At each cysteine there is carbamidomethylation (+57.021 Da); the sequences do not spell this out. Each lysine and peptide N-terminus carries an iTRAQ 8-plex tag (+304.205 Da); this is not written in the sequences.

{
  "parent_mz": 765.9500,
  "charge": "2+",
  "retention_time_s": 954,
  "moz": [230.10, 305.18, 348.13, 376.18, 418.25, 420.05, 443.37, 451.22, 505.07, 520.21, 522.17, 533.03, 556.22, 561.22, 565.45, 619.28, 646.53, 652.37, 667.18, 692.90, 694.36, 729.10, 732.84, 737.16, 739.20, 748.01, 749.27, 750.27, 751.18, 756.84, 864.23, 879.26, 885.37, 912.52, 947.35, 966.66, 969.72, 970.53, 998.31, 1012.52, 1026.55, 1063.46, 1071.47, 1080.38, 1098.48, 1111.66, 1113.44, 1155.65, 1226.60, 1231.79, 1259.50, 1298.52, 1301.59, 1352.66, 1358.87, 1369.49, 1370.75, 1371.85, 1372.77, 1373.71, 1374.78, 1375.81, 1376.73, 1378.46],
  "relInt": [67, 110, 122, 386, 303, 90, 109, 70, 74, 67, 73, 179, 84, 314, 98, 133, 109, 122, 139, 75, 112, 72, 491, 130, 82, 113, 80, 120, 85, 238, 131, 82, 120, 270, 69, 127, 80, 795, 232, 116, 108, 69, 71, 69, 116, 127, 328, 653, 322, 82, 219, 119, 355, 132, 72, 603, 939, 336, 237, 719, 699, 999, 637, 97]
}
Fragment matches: a1 = 348.13 | b1 = 376.18 | y4 = 420.05 | y5 or a3 = 533.03 | b3 = 561.22 | y6 = 646.53 | prec-H2O++ = 756.84 | b6 = 885.37 | y9 = 970.53 | b7 = 998.31 | y10-H2O = 1080.38 | y10 = 1098.48 | b8 = 1111.66 | y11 = 1155.65
First choice: AGQPNLLLSASR (0.99)
Modified residues: only the fixed ones | Elemental formula: C59[13C]7H115N20[15N]O20 | Monoisotopic mass: 1529.8832 Da | Precursor mass error: +1.4 ppm | Backbone bonds with an ion: 6 of 11 | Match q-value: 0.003 | Protein match: Small ribosomal subunit protein RACK1 (ASC1, P38011) | Taxon: Saccharomyces cerevisiae | Peptide ends: one end was not made by the enzyme

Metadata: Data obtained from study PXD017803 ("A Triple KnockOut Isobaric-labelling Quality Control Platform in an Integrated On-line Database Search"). This one is from Saccharomyces cerevisiae. Protease: trypsin. The spectra were recorded with CID fragmentation. The fragment scans are low resolution (about ±0.5 m/z).